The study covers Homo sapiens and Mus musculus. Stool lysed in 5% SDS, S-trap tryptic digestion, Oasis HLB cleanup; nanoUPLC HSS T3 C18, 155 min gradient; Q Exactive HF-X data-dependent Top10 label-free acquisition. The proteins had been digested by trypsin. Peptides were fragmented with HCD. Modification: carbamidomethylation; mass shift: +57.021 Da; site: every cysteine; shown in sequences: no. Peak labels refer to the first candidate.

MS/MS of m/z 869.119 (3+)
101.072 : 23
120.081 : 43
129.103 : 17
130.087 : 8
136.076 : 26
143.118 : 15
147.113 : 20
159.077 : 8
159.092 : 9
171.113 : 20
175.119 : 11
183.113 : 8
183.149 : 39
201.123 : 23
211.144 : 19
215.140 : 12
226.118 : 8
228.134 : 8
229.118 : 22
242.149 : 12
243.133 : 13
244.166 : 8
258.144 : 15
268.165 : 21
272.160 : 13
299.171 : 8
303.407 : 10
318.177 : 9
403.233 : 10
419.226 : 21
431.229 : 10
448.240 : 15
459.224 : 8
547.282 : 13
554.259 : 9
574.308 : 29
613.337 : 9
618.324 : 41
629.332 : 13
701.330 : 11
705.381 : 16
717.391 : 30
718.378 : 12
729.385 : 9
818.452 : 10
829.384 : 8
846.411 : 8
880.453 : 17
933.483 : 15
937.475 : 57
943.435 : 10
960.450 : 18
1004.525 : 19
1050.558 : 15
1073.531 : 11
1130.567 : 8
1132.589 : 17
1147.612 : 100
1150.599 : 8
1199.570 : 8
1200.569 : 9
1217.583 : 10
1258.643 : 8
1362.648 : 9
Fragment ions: 101.07 -> imm Q; 120.08 -> imm F; 129.10 -> y1-H2O+; 130.09 -> y1-NH3+; 147.11 -> y1+; 201.12 -> y2-NH3+; 258.14 -> internal LSG; 272.16 -> y5-H2O++; 448.24 -> y4+; 613.34 -> b11-H2O++; 705.38 -> y7+; 818.45 -> y8+; 933.48 -> y9+; 1004.53 -> y10+; 1132.59 -> y11+; 1362.65 -> y13+
Proposed peptide: VLPEMGIKEVFTEQADLSGITEAK (probable)
Mods: none | Molecular formula: C115H189N27O39S | Intensity explained: 25% | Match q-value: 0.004 | Source protein: Serine (or cysteine) peptidase inhibitor, clade A, member 3K (Serpina3k, A0A0R4J0I1) | Position in protein: 327-350 | Protein's organism: Mus musculus | Observed mass: 2604.335 Da